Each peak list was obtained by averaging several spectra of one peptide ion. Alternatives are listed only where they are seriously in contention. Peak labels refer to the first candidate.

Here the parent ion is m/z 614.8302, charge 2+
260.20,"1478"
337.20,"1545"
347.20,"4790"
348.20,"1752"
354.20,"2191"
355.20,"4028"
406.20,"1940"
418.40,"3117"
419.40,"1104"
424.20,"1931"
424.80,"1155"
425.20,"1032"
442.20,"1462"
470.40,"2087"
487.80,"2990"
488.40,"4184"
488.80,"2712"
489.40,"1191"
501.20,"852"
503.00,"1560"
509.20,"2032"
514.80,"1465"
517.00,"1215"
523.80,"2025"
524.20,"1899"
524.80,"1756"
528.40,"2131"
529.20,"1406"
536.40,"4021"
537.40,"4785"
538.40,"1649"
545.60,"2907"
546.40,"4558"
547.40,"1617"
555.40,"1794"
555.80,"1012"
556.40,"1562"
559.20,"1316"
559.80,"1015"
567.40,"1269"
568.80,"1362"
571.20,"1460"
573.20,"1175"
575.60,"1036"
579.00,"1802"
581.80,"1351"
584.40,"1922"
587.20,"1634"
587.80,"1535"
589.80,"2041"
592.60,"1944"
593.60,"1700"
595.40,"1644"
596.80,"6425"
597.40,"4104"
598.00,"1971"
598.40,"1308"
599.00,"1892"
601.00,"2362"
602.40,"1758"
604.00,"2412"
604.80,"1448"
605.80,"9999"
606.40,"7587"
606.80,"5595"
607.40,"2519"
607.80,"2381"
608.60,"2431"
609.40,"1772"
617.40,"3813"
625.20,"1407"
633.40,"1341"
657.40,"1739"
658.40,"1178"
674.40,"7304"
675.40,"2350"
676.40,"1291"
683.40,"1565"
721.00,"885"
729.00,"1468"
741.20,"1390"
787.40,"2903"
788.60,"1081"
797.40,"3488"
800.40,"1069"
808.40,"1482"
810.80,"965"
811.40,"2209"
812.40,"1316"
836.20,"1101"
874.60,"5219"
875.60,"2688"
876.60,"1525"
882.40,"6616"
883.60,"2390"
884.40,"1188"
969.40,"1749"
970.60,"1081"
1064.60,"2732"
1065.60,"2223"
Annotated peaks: 260.20 y2 | 337.20 b4-H2O | 347.20 y3 | 355.20 b4 | 418.40 y4 | 419.40 y4 M+1 | 424.20 b5-H2O | 442.20 b5 | 488.40 y9++ | 546.40 y5 | 547.40 y5 M+1 | 555.40 b6 | 605.80 prec-H2O++ | 674.40 y6 | 675.40 y6 M+1 | 683.40 b7 | 787.40 y7 | 788.60 y7 M+1 | 811.40 b8 | 812.40 b8 M+1 | 874.60 y8 | 875.60 y8 M+1 | 882.40 b9 | 883.60 b9 M+1 | 969.40 b10 | 970.60 b10 M+1 | 1064.60 b11-H2O | 1065.60 b11-H2O M+1
Sequence: Q[-17.0265]AATSLQQASLK, probability 99%
Mods: cyclisation to pyroglutamate on Q1
Cleavages seen: 8 of 11

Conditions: Sample species: Danio rerio. The experiment used CID for fragmentation. Fragment tolerance: 0.5 m/z.